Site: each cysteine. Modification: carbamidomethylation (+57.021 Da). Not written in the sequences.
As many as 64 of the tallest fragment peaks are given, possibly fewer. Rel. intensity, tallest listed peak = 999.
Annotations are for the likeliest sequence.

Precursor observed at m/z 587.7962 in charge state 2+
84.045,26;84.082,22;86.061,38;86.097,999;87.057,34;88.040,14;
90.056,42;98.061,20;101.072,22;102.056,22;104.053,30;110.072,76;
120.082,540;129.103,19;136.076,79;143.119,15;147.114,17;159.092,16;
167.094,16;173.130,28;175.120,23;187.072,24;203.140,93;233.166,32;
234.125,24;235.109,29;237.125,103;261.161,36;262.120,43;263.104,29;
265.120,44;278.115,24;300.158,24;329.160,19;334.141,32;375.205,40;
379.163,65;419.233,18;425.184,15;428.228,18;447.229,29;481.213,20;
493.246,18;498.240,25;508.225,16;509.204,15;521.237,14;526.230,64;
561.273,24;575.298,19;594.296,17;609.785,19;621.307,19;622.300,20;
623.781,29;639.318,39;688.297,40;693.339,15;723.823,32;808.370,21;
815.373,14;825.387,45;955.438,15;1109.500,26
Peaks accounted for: 90.06 -> y(1) | 203.14 -> y(2) | 265.12 -> b(2) | 379.16 -> b(3) | 526.23 -> b(4) | 639.32 -> b(5) | 825.39 -> b(7) | 447.23 -> y(4)-H2O | 508.23 -> b(4)-H2O | 509.20 -> b(4)-NH3 | 621.31 -> b(5)-H2O | 237.13 -> a(2) | 498.24 -> a(4) | 187.07 -> internal AD | 233.17 -> internal FL-CO | 234.13 -> internal NF-CO | 235.11 -> internal DF-CO | 261.16 -> internal FL | 262.12 -> internal NF | 263.10 -> internal DF | 278.12 -> internal YN | 300.16 -> internal LAD | 334.14 -> internal ADF | 375.21 -> internal NFL | 425.18 -> internal YNF | 86.10 -> Imm-L/I | 87.06 -> Imm-N | 88.04 -> Imm-D | 120.08 -> Imm-F | 136.08 -> Imm-Y
Interpretation: TYNFLADFLA - 0.99
Mods: none; Formula: C57H79N11O16; Precursor error: +6.1 ppm; Explained intensity: 77%; Bond coverage: 7 of 9; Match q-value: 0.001; Precursor neutral mass: 1173.578 Da; Specificity: one end was not made by the enzyme; Order not fixed by the main ion series: T1-Y2, A6-D7

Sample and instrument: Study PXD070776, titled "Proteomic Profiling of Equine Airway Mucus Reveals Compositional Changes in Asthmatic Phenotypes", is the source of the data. Sample organism: Equus caballus. Sample conditions: material: airway mucus from bronchoalveolar lavage fluid; extract: Alcian Blue precipitated mucus pellet, FASP tryptic digest. Proteins were digested with trypsin. Instrument: Q Exactive HF (fragmentation by HCD).